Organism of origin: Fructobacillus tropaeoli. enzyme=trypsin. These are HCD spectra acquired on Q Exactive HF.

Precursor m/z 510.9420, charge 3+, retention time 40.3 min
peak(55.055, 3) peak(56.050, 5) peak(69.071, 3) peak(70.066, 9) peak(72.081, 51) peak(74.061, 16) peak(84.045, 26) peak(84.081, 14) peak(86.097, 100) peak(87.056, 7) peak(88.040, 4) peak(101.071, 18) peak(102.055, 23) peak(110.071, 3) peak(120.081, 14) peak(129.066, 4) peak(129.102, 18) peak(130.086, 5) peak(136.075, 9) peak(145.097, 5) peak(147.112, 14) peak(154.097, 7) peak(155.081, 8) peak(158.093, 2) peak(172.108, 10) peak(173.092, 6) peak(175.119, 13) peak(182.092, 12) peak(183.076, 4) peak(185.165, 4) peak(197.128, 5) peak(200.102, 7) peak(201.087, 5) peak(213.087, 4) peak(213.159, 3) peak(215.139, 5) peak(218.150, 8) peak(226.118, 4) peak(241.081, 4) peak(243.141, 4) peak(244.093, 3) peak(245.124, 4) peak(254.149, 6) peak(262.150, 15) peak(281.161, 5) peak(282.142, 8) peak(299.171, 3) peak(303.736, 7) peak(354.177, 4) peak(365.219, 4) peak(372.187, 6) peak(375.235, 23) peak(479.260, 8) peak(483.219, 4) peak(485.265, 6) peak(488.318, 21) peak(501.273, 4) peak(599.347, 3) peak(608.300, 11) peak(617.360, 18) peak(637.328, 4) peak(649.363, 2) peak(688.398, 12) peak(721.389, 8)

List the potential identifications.
NKEIQETAEILSR, 0.99

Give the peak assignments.
175.119: y1, 262.150: y2, 375.235: y3, 488.318: y4, 617.360: y5, 688.398: y6, 243.141: b2, 372.187: b3, 485.265: b4, 158.093: y1-17, 245.124: y2-17, 599.347: y5-18, 226.118: b2-17, 354.177: b3-18, 87.056: a1, 74.061: immonium T, 84.045: immonium E-18, 84.081: immonium K-17, 86.097: immonium L/I, 101.071: immonium Q, 102.055: immonium E

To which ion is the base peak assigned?
For m/z 86.097, the assignment is immonium L/I: the immonium ion of leucine or isoleucine.

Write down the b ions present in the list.
b2, b3 and b4.

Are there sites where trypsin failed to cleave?
1 left uncut: after K2.

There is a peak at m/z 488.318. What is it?
m/z 488.318 is labelled y4, which refers to the last 4 residues (ILSR), charge 1+.